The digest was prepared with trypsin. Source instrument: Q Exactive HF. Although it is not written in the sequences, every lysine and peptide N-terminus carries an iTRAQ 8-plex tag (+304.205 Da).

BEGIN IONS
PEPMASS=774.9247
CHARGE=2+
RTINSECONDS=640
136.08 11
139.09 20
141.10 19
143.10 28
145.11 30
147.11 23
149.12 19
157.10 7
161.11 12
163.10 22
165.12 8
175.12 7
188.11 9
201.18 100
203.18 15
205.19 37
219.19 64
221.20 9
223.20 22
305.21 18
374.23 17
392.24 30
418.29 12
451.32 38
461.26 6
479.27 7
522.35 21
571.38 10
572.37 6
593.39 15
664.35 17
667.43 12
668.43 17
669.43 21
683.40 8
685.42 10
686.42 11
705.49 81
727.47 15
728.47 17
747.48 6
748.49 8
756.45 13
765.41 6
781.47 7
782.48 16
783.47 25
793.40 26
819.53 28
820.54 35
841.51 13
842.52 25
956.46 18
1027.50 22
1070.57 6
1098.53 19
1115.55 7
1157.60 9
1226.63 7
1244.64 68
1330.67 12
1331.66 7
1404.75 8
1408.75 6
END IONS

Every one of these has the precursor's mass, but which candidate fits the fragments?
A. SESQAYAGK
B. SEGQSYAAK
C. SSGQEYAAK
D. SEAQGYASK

Final answer: C, SSGQEYAAK. Number of matched b and y ions: 4 for A, 10 for B, 13 for C and 5 for D.

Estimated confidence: confident
Annotated peaks: 451.32 (y_1 +K) | 522.35 (y_2 +A) | 593.39 (y_3 +A) | 756.45 (y_4 +Y) | 1070.57 (y_7 +GQE) | 1157.60 (y_8 +S) | 392.24 (b_1 +S) | 479.27 (b_2 +S) | 664.35 (b_4 +GQ) | 793.40 (b_5 +E) | 956.46 (b_6 +Y) | 1027.50 (b_7 +A) | 1098.53 (b_8 +A) | 461.26 (b_2-H2O) | 136.08 (Imm-Y) | 305.21 (cleaved tag)